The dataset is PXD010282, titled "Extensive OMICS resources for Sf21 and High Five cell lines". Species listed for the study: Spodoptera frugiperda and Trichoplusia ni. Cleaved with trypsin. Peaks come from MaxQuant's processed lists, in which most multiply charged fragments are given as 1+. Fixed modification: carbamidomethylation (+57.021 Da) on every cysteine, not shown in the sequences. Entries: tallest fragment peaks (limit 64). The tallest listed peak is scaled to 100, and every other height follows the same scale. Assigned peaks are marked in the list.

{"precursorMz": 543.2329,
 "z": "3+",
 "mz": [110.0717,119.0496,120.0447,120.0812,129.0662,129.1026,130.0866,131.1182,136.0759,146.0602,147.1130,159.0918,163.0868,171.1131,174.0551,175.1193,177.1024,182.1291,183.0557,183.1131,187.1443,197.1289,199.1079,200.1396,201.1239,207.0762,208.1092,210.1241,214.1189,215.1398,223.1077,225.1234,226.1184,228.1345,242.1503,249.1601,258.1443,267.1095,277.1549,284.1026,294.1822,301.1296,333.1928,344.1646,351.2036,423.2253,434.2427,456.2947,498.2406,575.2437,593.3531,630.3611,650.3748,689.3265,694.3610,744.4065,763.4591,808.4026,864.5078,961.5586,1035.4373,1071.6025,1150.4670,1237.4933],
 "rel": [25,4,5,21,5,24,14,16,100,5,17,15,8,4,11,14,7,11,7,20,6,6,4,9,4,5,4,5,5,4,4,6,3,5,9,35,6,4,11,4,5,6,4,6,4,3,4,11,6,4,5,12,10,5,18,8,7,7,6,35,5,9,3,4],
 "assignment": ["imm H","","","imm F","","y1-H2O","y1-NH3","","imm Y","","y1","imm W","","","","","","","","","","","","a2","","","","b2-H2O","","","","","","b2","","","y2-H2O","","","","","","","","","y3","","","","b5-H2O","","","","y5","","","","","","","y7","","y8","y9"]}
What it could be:
1. QVYSDWCHEFEK (0.99)
Share of listed intensity explained: 41%; Backbone bonds with an ion: 7 of 11; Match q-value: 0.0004